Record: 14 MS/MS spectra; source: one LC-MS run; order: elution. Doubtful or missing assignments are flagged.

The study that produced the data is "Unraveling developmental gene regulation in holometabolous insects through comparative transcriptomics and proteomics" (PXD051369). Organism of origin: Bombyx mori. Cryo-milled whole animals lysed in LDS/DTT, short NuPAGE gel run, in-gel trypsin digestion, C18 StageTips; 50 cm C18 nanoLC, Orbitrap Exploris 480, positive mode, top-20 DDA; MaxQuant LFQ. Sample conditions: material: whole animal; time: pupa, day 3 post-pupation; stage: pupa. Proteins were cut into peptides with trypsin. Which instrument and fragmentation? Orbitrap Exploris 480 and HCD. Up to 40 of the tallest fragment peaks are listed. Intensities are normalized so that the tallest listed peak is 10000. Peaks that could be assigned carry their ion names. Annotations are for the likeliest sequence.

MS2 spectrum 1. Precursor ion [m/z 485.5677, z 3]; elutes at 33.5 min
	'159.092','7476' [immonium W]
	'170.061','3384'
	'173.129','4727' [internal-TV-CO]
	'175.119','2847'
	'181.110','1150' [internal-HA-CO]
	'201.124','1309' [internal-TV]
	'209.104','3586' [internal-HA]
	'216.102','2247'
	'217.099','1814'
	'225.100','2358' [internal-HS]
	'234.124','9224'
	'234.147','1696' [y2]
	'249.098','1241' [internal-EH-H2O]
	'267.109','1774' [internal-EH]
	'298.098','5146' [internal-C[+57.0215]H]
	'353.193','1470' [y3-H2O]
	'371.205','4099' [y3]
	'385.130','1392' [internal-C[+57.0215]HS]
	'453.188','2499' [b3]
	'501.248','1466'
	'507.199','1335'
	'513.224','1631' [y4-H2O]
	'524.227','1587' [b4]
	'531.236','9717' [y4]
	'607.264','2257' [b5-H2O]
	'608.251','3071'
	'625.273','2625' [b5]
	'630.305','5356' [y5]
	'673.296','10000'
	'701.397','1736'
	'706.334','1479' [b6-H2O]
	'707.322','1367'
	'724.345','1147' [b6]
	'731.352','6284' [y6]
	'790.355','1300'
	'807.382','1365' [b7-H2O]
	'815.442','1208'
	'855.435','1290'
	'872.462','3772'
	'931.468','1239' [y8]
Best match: WEHATVTVC[+57.0215]HSK, probability 99%
Modifications: carbamidomethylation on C9; Theoretical neutral mass: 1453.6772 Da; Bond coverage: 8 of 11; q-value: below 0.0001; Residues the ladder does not order: W1-H3, S11-K12

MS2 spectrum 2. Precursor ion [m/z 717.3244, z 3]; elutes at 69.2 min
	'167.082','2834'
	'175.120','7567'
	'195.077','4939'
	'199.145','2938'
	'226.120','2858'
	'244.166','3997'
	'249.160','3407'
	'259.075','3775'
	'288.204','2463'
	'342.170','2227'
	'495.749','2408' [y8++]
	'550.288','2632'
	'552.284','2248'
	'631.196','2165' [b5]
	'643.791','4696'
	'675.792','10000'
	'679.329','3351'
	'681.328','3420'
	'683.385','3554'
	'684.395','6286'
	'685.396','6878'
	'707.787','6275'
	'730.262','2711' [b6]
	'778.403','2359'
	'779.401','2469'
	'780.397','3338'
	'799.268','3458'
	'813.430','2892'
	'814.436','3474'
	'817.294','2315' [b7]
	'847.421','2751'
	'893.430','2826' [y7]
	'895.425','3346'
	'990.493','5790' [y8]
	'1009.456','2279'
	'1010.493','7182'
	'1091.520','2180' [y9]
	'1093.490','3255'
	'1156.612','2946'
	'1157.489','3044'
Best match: HC[+57.0215]M[+15.9949]DAVSLETPQENEFVK, probability 90%
Modifications: carbamidomethylation on C2 and oxidation on M3; Theoretical neutral mass: 2148.9456 Da; Bond coverage: 6 of 17; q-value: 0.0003; Residues the ladder does not order: H1-A5, L8-E9, Q12-K18

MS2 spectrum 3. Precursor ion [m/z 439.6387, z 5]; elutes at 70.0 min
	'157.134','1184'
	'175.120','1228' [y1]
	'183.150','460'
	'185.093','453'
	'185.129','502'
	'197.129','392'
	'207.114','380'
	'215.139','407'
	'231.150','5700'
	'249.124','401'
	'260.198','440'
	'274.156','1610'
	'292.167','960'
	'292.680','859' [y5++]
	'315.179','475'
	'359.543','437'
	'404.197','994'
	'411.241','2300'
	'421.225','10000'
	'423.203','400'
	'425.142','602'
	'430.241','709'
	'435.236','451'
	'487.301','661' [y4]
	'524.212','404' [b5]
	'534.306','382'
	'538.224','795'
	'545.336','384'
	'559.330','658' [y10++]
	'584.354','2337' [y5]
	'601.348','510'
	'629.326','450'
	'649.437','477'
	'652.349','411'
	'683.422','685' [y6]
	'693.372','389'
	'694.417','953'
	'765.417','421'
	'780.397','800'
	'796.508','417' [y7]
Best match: VDGHDLPTELPSHLVPPSKR, probability 90%
Modifications: none; Theoretical neutral mass: 2193.1542 Da; Bond coverage: 7 of 19; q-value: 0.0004; Residues the ladder does not order: V1-D5, L6-L10, P11-H13, P17-K19

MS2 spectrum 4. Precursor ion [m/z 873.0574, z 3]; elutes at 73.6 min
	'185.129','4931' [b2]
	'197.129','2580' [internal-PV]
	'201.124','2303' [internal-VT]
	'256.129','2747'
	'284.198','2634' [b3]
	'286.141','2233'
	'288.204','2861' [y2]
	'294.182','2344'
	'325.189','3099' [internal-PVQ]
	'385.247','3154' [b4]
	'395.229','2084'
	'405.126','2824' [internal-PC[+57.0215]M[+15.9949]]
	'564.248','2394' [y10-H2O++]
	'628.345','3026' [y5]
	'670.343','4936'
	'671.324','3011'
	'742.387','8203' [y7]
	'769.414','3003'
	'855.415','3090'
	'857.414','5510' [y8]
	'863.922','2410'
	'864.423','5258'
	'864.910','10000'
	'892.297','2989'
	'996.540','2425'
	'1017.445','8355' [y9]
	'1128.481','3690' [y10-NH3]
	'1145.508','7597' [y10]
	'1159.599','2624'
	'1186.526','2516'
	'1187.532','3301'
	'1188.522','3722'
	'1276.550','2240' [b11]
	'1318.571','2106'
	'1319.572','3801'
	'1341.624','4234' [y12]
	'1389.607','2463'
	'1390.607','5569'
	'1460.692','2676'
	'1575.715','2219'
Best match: ALVTPC[+57.0215]M[+15.9949]PTC[+57.0215]EPVQC[+57.0215]DGGPNELR, probability 90%
Modifications: carbamidomethylation on C6, oxidation on M7, carbamidomethylation on C10 and carbamidomethylation on C15; Theoretical neutral mass: 2616.1441 Da; Bond coverage: 10 of 22; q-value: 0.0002; Residues the ladder does not order: A1-L2, P5-E11, P12-V13, P19-E21, L22-R23

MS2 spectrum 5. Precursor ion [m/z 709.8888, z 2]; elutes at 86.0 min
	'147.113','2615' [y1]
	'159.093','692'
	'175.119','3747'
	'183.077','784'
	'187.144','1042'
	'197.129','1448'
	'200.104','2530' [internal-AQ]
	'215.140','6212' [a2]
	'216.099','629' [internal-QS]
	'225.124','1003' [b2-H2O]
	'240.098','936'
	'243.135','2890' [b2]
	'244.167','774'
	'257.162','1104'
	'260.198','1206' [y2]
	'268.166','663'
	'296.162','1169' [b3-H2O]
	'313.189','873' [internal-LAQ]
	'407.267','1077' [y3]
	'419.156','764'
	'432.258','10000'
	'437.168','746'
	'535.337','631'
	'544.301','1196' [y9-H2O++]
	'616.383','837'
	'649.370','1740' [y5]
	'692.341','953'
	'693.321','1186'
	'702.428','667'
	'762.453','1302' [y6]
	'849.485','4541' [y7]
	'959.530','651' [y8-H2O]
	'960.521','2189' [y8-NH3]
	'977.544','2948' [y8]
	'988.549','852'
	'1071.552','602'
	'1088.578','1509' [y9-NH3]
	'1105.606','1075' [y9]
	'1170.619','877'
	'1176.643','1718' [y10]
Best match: ELAQQSLNQFLK, probability 99%
Modifications: none; Theoretical neutral mass: 1417.7565 Da; Bond coverage: 9 of 11; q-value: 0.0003; Residues the ladder does not order: E1-L2, N8-Q9

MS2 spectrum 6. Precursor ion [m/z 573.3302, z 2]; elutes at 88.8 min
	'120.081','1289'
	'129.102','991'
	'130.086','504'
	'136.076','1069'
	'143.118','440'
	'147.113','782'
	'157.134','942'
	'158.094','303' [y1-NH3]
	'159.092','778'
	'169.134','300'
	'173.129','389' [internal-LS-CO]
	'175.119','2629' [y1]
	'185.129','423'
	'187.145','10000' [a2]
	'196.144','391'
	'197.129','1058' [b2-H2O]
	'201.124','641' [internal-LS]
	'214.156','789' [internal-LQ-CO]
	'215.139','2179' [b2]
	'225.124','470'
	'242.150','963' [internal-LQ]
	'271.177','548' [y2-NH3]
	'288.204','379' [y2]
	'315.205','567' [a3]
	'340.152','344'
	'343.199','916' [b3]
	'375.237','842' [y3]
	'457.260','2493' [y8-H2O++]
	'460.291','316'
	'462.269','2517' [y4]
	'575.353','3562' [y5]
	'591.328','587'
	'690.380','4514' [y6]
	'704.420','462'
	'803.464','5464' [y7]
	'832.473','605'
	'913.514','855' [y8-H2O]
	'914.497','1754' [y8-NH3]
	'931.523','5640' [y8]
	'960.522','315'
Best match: TLQLDLSSIR, probability 99%
Modifications: none; Theoretical neutral mass: 1144.6452 Da; Bond coverage: 8 of 9; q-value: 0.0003; Residues the ladder does not order: T1-L2

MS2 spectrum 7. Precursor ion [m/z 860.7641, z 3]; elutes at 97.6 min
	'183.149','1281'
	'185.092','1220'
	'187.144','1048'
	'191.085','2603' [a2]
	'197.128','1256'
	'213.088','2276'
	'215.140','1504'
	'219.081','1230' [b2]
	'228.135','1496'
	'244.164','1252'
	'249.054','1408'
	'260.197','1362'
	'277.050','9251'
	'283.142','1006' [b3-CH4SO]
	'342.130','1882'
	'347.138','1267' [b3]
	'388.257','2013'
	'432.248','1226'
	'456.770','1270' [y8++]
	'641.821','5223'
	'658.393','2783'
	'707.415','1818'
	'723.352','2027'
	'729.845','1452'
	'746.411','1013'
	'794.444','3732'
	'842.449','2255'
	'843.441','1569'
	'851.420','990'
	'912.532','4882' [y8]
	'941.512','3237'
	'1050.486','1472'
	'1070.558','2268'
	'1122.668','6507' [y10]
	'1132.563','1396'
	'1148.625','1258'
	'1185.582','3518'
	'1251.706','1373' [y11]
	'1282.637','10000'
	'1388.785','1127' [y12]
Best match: M[+15.9949]AQQYFLMYHEPIPTAQLVQR, probability 90%
Modifications: oxidation on M1; Theoretical neutral mass: 2579.2665 Da; Bond coverage: 6 of 20; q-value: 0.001; Residues the ladder does not order: M1-A2, Q4-Y9, P12-I13, P14-R21

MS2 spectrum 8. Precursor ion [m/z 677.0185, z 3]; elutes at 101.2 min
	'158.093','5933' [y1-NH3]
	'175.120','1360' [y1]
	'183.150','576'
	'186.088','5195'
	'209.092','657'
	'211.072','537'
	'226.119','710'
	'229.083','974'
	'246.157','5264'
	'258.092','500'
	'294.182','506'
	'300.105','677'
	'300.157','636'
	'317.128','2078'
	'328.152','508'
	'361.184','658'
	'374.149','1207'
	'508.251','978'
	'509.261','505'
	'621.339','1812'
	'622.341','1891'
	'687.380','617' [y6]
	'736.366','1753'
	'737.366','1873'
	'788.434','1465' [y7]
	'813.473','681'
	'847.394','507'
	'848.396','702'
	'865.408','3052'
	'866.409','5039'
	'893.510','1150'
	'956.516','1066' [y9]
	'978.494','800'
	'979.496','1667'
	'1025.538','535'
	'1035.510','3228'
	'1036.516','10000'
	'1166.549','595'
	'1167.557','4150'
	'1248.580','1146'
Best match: TTNWIELTNPATNEVIGR, probability 60%
Probable co-eluting peptide: NAMGIEDLFDAR (2+), giving b2 186.088, y2 246.157, b3 317.128, y3 361.184, b4 374.149, y4 508.251, y5 621.339, y6 736.366, y7 865.408, y8 978.494, y9 1035.510, y10 1166.549

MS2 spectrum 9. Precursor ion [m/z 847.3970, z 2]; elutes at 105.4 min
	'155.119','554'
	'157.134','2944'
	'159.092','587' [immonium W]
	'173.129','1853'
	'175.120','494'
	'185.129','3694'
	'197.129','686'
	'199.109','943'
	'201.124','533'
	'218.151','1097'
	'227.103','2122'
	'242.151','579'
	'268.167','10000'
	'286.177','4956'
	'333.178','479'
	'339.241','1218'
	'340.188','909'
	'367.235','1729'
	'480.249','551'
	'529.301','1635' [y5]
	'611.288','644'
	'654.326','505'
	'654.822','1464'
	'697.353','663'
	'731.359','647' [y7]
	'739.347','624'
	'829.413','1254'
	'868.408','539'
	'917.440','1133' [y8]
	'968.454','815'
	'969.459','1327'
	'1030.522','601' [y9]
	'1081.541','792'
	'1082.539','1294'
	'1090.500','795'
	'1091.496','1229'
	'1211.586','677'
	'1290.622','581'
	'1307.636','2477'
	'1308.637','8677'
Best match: GAFC[+57.0215]DLLWSDPADVK, probability 90%
Modifications: carbamidomethylation on C4; Theoretical neutral mass: 1692.7818 Da; Bond coverage: 4 of 14; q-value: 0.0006; Residues the ladder does not order: G1-L6, S9-D10, P11-K15
Probable co-eluting peptide: ALTVPELTQQMFDAK (2+), giving b2 185.129, y2 218.151, b3 286.177, y3 333.178, y4 480.249, y5 611.288, y6 739.347, y8 968.454, y9 1081.541, y11 1307.636

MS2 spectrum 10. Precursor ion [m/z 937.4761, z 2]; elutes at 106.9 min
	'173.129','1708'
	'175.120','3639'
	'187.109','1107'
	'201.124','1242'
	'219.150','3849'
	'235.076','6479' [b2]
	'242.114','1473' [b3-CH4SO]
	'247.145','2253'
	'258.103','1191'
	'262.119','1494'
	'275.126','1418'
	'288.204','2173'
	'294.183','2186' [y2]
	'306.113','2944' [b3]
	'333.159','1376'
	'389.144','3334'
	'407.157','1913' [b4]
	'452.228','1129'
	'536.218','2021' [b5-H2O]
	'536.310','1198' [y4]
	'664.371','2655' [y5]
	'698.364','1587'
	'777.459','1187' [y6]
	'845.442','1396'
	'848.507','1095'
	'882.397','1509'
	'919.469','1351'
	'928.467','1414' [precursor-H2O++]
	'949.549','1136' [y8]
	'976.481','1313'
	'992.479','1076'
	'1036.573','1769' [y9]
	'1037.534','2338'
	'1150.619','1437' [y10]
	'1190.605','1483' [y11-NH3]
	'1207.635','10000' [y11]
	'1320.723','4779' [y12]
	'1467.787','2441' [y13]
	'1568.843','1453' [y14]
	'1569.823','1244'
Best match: M[+15.9949]SATFIGNSTAIQEIFK, probability 50%; alternatively M[+15.9949]SATFIGNSTAIQELFK, probability 50%
These differ only by I and L, which have the same mass.

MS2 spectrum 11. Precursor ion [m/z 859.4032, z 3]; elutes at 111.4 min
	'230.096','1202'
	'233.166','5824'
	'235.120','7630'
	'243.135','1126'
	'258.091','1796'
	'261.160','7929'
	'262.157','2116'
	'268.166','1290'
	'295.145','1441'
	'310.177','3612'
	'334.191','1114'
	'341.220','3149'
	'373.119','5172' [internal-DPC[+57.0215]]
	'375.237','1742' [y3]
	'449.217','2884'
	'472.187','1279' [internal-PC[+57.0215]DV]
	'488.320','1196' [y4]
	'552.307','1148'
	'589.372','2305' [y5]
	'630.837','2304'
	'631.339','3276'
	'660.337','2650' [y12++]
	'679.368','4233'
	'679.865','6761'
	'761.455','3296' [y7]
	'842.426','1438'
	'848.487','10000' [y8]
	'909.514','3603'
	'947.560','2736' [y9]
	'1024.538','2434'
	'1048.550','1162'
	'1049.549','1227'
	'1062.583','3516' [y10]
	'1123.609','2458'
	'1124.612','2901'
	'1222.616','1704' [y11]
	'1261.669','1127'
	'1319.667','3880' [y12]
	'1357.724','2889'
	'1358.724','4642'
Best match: MSSFGDFVALSDPC[+57.0215]DVSTATIISR, probability 90%
Modifications: carbamidomethylation on C14; Theoretical neutral mass: 2575.1934 Da; Bond coverage: 9 of 23; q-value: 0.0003; Residues the ladder does not order: M1-D12, T18-A19, I22-R24
Probable co-eluting peptide: FLVPHVDPFILEYK (2+), giving b2 261.160, y2 310.177, y4 552.307, y7 909.514, y8 1024.538, y9 1123.609, y11 1357.724

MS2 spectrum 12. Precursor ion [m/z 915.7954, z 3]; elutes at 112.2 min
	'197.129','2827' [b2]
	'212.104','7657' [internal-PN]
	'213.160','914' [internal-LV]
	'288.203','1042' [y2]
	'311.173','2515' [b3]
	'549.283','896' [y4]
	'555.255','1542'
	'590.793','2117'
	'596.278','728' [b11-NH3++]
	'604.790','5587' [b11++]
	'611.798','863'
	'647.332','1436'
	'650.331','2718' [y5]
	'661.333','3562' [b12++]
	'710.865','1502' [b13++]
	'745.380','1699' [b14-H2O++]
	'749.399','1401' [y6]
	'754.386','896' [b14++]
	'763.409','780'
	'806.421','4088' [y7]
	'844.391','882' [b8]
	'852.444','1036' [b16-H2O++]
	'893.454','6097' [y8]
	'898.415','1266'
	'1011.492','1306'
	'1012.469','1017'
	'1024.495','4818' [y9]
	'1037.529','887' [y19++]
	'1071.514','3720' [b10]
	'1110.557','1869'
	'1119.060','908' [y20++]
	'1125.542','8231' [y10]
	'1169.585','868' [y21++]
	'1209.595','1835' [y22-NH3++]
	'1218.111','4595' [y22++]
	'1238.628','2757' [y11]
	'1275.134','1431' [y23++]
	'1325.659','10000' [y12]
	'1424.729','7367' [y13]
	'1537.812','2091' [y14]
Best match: VPNPTYGDLNHLVSLTMSGVTTC[+57.0215]LR, probability 99%
Modifications: carbamidomethylation on C23; Theoretical neutral mass: 2744.3626 Da; Bond coverage: 19 of 24; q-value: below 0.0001; Residues the ladder does not order: V1-P2, G7-D8, L9-N10, T22-C23, L24-R25

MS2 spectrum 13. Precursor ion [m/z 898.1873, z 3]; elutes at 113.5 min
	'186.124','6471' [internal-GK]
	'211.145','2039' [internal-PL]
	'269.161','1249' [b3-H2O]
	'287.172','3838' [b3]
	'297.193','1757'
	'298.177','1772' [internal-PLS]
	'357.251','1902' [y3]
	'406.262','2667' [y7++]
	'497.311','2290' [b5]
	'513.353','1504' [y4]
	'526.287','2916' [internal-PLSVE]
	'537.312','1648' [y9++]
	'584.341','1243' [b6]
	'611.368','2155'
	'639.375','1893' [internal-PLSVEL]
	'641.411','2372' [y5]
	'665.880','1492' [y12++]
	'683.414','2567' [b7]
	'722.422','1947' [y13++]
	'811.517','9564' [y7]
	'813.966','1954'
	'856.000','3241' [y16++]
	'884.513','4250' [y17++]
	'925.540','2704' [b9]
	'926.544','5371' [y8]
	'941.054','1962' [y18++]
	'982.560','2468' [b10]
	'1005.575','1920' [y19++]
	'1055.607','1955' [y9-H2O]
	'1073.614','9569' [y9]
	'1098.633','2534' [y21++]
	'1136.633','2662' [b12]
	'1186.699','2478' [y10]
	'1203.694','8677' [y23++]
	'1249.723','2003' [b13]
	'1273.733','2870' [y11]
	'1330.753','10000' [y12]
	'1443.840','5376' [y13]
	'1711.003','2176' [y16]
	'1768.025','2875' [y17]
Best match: TGKPLSVELGPGILGSIFDGIQRPLK, probability 99%
Modifications: none; Theoretical neutral mass: 2691.5323 Da; Bond coverage: 18 of 25; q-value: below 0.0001; Residues the ladder does not order: T1-K3, P4-L5, P11-G12, G20-I21, P24-K26

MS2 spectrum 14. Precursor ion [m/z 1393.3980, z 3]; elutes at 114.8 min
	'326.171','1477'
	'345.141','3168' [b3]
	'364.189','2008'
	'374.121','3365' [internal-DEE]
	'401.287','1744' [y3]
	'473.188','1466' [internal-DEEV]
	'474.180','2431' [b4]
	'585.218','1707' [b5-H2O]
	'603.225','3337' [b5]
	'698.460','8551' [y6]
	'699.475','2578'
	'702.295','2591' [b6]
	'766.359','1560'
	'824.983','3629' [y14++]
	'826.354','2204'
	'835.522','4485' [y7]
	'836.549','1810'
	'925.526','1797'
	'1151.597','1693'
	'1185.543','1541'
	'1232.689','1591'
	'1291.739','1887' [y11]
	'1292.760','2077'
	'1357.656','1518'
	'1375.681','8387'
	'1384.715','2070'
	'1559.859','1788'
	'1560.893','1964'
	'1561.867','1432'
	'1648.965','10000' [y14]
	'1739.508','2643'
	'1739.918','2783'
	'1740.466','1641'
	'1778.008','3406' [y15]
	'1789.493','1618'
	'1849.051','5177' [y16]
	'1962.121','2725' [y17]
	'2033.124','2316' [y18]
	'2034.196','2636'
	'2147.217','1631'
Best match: TQDEEVGDGTTSVIVLAGEMLAIAEPFLTQNIHPTVIIR, probability 90%
Modifications: none; Theoretical neutral mass: 4177.1617 Da; Bond coverage: 13 of 38; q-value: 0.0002; Residues the ladder does not order: T1-D3, G7-L21, P26-L28, T29-I32, P34-V36, I37-R39